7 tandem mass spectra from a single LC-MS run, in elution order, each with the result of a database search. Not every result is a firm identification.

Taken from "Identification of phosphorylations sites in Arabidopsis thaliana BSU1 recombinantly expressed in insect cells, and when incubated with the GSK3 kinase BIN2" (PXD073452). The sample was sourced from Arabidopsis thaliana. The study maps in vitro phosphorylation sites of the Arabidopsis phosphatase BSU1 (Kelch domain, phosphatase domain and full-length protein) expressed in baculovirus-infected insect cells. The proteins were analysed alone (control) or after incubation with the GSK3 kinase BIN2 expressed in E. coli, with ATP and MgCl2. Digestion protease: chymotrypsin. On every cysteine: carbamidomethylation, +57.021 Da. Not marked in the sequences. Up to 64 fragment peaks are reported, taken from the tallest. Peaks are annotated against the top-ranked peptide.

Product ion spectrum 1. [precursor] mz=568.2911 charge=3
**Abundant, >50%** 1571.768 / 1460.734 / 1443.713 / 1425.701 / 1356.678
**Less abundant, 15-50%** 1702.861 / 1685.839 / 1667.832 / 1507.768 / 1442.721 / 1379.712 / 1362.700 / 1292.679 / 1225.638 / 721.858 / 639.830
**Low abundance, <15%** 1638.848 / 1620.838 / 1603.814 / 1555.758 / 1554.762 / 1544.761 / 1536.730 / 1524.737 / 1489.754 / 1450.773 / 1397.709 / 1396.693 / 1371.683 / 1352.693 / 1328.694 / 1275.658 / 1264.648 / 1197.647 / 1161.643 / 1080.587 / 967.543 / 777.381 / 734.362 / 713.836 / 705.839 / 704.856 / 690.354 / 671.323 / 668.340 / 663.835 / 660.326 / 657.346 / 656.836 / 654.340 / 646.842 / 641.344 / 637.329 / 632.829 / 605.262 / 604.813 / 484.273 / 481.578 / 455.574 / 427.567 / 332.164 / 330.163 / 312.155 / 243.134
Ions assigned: -
Putative peptide: none found
Observed mass: 1701.851 Da

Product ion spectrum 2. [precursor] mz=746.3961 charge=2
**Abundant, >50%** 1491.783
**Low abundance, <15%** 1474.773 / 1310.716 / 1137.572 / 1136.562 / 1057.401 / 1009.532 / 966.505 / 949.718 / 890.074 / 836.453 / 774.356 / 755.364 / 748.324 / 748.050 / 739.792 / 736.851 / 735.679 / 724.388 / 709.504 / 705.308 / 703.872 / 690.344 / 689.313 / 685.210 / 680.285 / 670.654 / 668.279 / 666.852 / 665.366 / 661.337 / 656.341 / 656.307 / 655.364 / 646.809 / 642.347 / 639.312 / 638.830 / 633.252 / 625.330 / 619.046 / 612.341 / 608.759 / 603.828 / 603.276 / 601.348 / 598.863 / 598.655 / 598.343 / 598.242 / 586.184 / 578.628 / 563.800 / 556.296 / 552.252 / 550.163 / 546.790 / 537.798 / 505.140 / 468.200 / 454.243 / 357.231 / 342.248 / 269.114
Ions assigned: -
Putative peptide: none found
Observed mass: 1490.778 Da

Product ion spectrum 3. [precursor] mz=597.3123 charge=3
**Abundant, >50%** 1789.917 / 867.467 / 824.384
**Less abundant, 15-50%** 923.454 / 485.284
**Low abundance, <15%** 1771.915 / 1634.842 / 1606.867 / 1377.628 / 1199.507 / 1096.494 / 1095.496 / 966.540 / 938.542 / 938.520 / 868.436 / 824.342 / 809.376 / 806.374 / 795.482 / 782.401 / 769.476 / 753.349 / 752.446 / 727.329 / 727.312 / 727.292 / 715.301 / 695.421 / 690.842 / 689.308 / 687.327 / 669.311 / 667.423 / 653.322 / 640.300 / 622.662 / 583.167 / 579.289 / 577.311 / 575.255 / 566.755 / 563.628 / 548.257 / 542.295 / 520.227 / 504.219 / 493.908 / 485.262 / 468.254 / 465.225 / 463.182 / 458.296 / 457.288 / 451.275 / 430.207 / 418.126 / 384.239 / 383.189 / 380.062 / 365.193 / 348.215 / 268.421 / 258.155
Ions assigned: -
Putative peptide: unknown
Observed mass: 1788.915 Da

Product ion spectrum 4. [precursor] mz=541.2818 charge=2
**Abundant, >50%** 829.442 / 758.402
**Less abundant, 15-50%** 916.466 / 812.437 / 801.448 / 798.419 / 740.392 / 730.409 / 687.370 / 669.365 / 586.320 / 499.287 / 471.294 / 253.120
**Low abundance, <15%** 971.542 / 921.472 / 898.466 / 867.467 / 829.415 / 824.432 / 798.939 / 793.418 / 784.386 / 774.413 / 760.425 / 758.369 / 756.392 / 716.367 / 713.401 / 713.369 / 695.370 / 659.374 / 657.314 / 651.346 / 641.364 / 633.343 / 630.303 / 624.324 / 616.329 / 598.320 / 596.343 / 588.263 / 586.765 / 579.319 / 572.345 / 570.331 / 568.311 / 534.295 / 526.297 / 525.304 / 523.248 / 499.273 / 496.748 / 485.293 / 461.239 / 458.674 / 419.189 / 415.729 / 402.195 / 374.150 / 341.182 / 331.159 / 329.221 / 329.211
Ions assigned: -
Putative peptide: no reliable match
Observed mass: 1080.549 Da

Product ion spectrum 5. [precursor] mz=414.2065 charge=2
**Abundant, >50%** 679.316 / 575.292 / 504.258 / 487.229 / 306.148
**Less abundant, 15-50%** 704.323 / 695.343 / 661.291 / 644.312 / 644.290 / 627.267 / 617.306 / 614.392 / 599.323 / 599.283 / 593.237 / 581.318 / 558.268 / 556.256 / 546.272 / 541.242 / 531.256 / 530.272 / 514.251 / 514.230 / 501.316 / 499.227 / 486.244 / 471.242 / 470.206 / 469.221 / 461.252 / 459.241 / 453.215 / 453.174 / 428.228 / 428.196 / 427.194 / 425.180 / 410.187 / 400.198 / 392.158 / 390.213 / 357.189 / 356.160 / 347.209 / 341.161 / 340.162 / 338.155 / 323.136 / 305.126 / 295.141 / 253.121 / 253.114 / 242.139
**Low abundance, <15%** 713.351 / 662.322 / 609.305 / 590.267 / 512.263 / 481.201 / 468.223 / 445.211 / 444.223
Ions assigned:
* 504.26 = b4
* 487.23 = b4-NH3
* 575.29 = b5
* 306.15 = y3-H2O
* 558.27 = b5-NH3
* 599.32 = y5
* 461.25 = internal NKFA
* 486.24 = b4-H2O
* 253.12 = y2
* 390.21 = internal NKF
* 453.22 = y4-H2O
* 340.16 = b3-NH3
* 695.34 = y6-H2O
* 644.31 = b6-H2O
* 581.32 = y5-H2O
* 357.19 = b3
* 347.21 = internal KFA
* 662.32 = b6
* 713.35 = y6
Putative peptide: NNKFASF, probability 95%
Modified residues: none
Theoretical neutral mass: 826.3974 Da
Observed mass: 826.398 Da
Stretches of unproven order: none

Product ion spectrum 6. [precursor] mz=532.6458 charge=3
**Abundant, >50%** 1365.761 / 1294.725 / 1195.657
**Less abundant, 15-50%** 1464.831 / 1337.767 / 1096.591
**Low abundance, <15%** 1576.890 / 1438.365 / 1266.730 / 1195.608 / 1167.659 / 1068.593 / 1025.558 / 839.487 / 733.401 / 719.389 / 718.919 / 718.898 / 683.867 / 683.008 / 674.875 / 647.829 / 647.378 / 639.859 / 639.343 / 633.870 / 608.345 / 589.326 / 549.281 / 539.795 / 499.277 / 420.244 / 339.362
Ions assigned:
* 1365.76 = b13
* 1294.73 = b12
* 1195.66 = b11
* 1096.59 = b10
* 1464.83 = b14
* 1337.77 = a13
* 1266.73 = a12
* 1167.66 = a11
* 839.49 = b7
* 1025.56 = b9
* 420.24 = b7++
* 1068.59 = a10
* 674.88 = b13-NH3++
* 589.33 = b11-H2O++
* 539.80 = b10-H2O++
Putative peptide: NRARLIDGEAVVAVL, probability 85%
Modified residues: none
Theoretical neutral mass: 1594.9155 Da
Observed mass: 1594.916 Da
Stretches of unproven order: N1-D7, G8-E9

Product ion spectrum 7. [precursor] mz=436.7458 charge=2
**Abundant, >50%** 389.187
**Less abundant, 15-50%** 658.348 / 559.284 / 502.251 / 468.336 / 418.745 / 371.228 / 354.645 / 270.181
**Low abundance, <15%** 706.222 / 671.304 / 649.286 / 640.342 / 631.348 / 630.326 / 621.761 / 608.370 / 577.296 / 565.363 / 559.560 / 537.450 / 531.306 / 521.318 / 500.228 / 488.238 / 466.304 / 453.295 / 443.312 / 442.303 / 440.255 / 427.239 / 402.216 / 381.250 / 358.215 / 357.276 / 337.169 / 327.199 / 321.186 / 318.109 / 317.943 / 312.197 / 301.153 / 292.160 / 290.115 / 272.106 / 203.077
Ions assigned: -
Putative peptide: no peptide assigned
Observed mass: 871.477 Da